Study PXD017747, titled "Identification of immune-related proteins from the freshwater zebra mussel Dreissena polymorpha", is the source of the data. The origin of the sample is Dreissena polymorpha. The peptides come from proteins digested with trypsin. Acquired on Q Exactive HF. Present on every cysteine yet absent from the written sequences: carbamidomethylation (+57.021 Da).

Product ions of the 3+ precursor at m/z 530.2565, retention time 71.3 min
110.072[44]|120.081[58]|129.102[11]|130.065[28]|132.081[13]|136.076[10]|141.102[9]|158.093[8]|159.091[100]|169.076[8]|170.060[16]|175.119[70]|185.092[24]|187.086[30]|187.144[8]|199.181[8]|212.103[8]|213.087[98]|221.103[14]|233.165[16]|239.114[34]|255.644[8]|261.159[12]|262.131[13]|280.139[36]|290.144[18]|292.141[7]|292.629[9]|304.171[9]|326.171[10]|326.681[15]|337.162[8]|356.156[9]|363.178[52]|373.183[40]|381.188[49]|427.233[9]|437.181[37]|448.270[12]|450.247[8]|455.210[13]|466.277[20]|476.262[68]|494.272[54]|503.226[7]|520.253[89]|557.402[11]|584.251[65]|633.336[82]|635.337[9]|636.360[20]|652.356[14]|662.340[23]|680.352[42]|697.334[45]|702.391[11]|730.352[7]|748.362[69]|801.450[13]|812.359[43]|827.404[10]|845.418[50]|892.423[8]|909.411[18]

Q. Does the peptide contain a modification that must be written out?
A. Yes, it has oxidation on M11.

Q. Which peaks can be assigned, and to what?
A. 175.119 [y1], 290.144 [y2], 437.181 [y3], 584.251 [y4], 292.629 [y4²⁺], 697.334 [y5], 812.359 [y6], 909.411 [y7], 455.210 [y7²⁺], 280.139 [b3], 381.188 [b4], 494.272 [b5], 680.352 [b6], 892.423 [b8], 158.093 [y1-NH3], 373.183 [y3-CH4SO], 520.253 [y4-CH4SO], 633.336 [y5-CH4SO], 748.362 [y6-CH4SO], 845.418 [y7-CH4SO], 262.131 [b3-H2O], 363.178 [b4-H2O], 476.262 [b5-H2O], 662.340 [b6-H2O], 466.277 [a5], 652.356 [a6], 185.092 [internal PD-CO], 213.087 [internal PD], 221.103 [internal HT-H2O], 233.165 [internal LF-CO], 239.114 [internal HT], 261.159 [internal LF], 326.171 [internal PDL], 110.072 [H immonium], 120.081 [F immonium], 159.091 [W immonium]

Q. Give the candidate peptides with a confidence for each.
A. AAHTLWPDLFM[Oxidation]DR
Assignment confidence: 99%

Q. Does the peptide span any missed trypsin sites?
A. Missed sites: 0.

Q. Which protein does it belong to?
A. Cystatin (DPMN_056876, A0A9D4CTD3), residues 5 to 17.

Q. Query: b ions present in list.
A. b3, b4, b5, b6 and b8.